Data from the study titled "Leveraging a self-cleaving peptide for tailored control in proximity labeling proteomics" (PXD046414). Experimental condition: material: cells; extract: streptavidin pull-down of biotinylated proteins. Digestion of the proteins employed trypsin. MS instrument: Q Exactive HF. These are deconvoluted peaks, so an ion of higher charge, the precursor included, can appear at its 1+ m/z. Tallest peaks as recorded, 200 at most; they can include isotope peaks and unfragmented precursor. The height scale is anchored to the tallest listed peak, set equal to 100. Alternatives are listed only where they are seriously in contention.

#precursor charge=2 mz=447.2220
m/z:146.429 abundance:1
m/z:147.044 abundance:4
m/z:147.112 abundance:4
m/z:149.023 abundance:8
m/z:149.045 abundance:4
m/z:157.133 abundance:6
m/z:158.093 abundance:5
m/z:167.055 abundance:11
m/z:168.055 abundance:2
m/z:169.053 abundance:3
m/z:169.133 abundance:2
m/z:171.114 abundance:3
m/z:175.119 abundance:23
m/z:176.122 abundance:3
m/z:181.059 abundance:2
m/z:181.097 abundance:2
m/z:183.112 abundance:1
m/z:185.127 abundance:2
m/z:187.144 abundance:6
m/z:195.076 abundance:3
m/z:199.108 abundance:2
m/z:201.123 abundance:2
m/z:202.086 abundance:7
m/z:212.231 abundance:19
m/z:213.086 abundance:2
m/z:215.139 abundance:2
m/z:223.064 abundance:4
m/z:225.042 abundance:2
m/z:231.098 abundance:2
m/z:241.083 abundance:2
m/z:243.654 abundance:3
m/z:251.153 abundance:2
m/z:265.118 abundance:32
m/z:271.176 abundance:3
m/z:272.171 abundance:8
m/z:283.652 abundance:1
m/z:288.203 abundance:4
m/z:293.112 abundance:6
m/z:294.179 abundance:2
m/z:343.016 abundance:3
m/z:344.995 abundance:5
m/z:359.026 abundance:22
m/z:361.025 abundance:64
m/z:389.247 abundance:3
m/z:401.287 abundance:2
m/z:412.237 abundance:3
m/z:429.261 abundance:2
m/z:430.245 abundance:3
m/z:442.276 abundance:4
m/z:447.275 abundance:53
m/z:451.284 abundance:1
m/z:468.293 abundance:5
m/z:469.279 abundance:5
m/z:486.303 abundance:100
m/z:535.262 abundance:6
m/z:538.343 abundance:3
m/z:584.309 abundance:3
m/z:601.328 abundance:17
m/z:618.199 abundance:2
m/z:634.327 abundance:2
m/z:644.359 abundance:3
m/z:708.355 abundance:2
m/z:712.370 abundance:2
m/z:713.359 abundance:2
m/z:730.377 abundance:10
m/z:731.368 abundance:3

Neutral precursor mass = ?
Neutral mass: 892.429 Da; formula: (m/z − 1.00728) × 2.

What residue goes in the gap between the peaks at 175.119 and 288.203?
Gap of 113.084 observed, consistent with residue mass 113.084 for leucine or isoleucine (L/I).

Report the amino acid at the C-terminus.
Arginine (R)

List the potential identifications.
YEDPTLR (99%)

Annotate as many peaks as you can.
y1 (175.119), y2 (288.203), y3 (389.247), y4 (486.303), y4²⁺ (243.654), y5 (601.328), y6 (730.377), b2 (293.112), y1-NH3 (158.093), y2-NH3 (271.176), y4-H2O (468.293), y4-NH3 (469.279), y5-NH3 (584.309), a2 (265.118), int PT-CO (171.114), int PT-H2O (181.097), int TL-CO (187.144), int PT (199.108), int DP (213.086), int TL (215.139), y1+i (176.122)

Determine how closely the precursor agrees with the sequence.
The calculated m/z equals 447.2218; accordingly, the error equals +0.4 ppm.

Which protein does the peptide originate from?
BCL-6 corepressor (BCOR, Q6W2J9), residues 755 to 761.

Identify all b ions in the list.
b2.